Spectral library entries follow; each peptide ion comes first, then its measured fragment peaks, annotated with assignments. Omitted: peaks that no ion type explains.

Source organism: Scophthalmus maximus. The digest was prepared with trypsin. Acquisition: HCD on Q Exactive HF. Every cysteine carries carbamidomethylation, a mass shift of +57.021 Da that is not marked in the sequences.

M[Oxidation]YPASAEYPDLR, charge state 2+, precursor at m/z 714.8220
(136.0757,59) [immonium Y] (141.1022,109) [int(PA-CO)] (169.0970,135) [int(PA)] (175.1189,64) [y1+] (238.1192,23) [int(PAS-H2O)] (256.1292,68) [int(PAS)] (283.1111,919) [a2+] (288.2032,432) [y2+] (311.1058,185) [b2+] (344.1604,25) [b3-CH4SO+]
(408.1584,67) [b3+] (456.2083,61) [int(PASAE)] (479.1996,23) [b4+] (500.2831,126) [y4+] (550.7747,39) [y10-H2O++] (559.7781,299) [y10++] (619.2700,55) [int(PASAEY)] (663.3458,184) [y5+] (682.8287,58) [precursor-CH4SO++] (792.3895,137) [y6+]
(863.4252,162) [y7+] (950.4586,324) [y8+] (1021.4941,177) [y9+] (1100.5446,25) [y10-H2O+] (1101.5299,29) [y10-NH3+] (1118.5480,999) [y10+]
ID confidence: fairly high

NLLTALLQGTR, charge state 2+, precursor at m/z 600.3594
(173.0918,17) [int(TA)] (175.1190,81) [y1+] (187.1440,29) [int(LT-CO)] (197.1289,24) [int(LT-H2O)] (199.1812,27) [int(LL-CO)] (200.1394,743) [a2+] (215.1398,55) [int(LT)] (227.1763,18) [int(LL)] (228.1344,389) [b2+] (313.2263,19) [a3+]
(323.2080,40) [b3-H2O+] (324.1929,21) [b3-NH3+] (333.1865,100) [y3+] (341.2185,239) [b3+] (424.2545,20) [b4-H2O+] (442.2670,35) [b4+] (444.2188,28) [y4-NH3+] (461.2462,132) [y4+] (477.7900,30) [y9-H2O++] (495.2958,36) [b5-H2O+]
(496.2829,27) [b5-NH3+] (513.3059,27) [b5+] (534.8286,21) [y10-NH3++] (574.3301,243) [y5+] (626.3897,18) [b6+] (687.4164,251) [y6+] (758.4533,362) [y7+] (841.4920,25) [y8-H2O+] (859.4995,999) [y8+] (954.5697,73) [y9-H2O+]
(955.5569,37) [y9-NH3+] (972.5845,636) [y9+]
ID confidence: high

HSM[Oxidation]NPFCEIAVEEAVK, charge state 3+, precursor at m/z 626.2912
(110.0714,229) [immonium H] (120.0807,683) [immonium F] (129.1024,250) [y1-H2O+] (130.0865,330) [y1-NH3+] (133.0428,254) [immonium C(cam)] (147.1128,808) [y1+] (246.1820,381) [y2+] (292.1179,290) [b5++] (317.2198,121) [y3+] (365.6519,285) [b6++]
(429.1998,120) [int(AVEE)] (445.6703,109) [b7++] (446.1716,263) [int(SM[Oxidation]NP)] (486.1763,999) [b4+] (575.3033,315) [y5+] (674.3711,461) [y6+] (730.2975,438) [b6+] (745.4083,917) [y7+] (858.4939,439) [y8+] (987.5348,235) [y9+]
(1019.3698,591) [b8+] (1147.5608,361) [y10+]
ID confidence: high

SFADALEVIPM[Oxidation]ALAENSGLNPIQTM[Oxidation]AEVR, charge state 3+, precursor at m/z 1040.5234
(120.0808,384) [immonium F] (175.1190,258) [y1+] (235.1076,149) [b2+] (274.1864,166) [y2+] (429.2165,126) [int(IPM[Oxidation]A)] (474.1971,133) [b5-H2O+] (474.2742,123) [y4+] (492.2084,193) [b5+] (530.7761,273) [y9++] (587.2819,167) [b6-H2O+]
(587.8027,181) [y10++] (605.2905,196) [b6+] (629.2982,161) [int(PM[Oxidation]ALAE)] (716.3255,350) [b7-H2O+] (722.3493,347) [y6+] (734.3361,254) [b7+] (815.3944,221) [b8-H2O+] (833.4058,478) [b8+] (850.4097,358) [y7+] (946.4844,239) [b9+]
(962.4807,161) [y27+++] (963.4828,187) [y8+] (996.5493,250) [y9-CH4SO+] (1034.5312,215) [precursor-H2O+++] (1055.5316,266) [y20-CH4SO++] (1060.5458,999) [y9+] (1087.5406,489) [y20++] (1144.0873,118) [y21++] (1174.5939,402) [y10+] (1344.6871,239) [y12+]
(1431.7172,113) [y13+]
ID confidence: high

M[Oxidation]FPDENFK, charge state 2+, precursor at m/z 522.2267
(120.0808,256) [immonium F] (129.1023,615) [y1-H2O+] (130.0865,137) [y1-NH3+] (147.1128,282) [y1+] (267.1164,906) [a2+] (294.1841,56) [y2+] (295.1112,120) [b2+] (375.1774,167) [y6++] (408.2256,89) [y3+] (490.2304,282) [precursor-CH4SO++]
(537.2668,111) [y4+] (603.2372,50) [int(PDENF)] (652.2995,96) [y5+] (749.3455,999) [y6+] (896.4132,66) [y7+]
ID confidence: high

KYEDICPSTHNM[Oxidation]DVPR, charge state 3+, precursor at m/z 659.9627
(110.0710,535) [immonium H] (136.0758,486) [immonium Y] (175.1195,999) [y1+] (272.1709,533) [y2+] (371.2400,492) [y3+] (553.2692,806) [y10-CH4SO++] (585.2728,527) [y10++] (633.3010,737) [y5+] (654.2981,567) [precursor-NH3+++] (665.2922,521) [y11++]
(747.3437,483) [y6+] (779.3549,517) [y13++] (843.8585,443) [y14++] (925.4059,578) [y15++] (1169.5304,443) [y10+]
ID confidence: high